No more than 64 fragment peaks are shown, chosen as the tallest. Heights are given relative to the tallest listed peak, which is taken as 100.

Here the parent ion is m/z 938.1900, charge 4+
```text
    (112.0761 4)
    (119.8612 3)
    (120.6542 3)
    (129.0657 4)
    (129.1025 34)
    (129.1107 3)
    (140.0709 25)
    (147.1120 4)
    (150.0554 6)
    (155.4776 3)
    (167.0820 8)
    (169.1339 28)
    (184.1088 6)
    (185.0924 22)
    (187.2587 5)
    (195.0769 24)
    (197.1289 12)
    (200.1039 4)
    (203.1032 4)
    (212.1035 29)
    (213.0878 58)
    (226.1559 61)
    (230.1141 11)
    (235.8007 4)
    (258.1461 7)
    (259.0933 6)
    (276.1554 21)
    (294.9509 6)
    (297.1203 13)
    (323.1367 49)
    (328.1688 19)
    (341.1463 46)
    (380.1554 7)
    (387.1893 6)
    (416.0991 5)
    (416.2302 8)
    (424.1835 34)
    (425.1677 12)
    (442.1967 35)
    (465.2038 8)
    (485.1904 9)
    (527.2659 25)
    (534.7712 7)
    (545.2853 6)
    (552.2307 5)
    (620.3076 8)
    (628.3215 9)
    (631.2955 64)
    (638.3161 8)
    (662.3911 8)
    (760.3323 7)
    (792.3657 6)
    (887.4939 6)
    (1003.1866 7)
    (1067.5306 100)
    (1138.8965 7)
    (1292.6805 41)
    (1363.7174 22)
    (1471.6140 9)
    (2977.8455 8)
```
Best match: ETQTPVMAQPKEDEEEDDDVVAPKPPIEPEEEK with an M+1 precursor, probability 90%
Mods: none | Elemental formula: C159H250N38O64S | Calculated mass: 3747.7197 Da | Intensity explained: 66% | Backbone bonds with an ion: 8 of 32 | From protein: Cytoplasmic dynein 1 intermediate chain 2 (DYNC1I2, Q13409) | Precursor neutral mass: 3748.731 Da (M+1 peak) | Order taken from the database: E1-V21, P23-K24, P25-I27, P29-E30
Ion assignments: 1067.5306: y9 | 631.2955: y5 | 226.1559: PK internal | 213.0878: b2-H2O | 341.1463: b3-H2O | 1292.6805: y11 | 442.1967: b4-H2O | 129.1025: y1-H2O | 212.1035: TQ-H2O internal | 169.1339: PV-CO internal | 527.2659: PVMAQ internal | 1363.7174: y12 | 276.1554: y2 | 328.1688: PVM internal | 197.1289: PV internal | 230.1141: TQ internal | 485.1904: EPEE internal | 662.3911: PKPPIE internal | 638.3161: b6-H2O | 760.3323: y6 | 258.1461: y2-H2O | 387.1893: y3-H2O | 259.0933: EE internal | 147.1120: y1 | 200.1039: AQ internal | 203.1032: y3 2+

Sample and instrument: This sample is of Homo sapiens origin. Digested with trypsin. Ion dissociation was performed by HCD.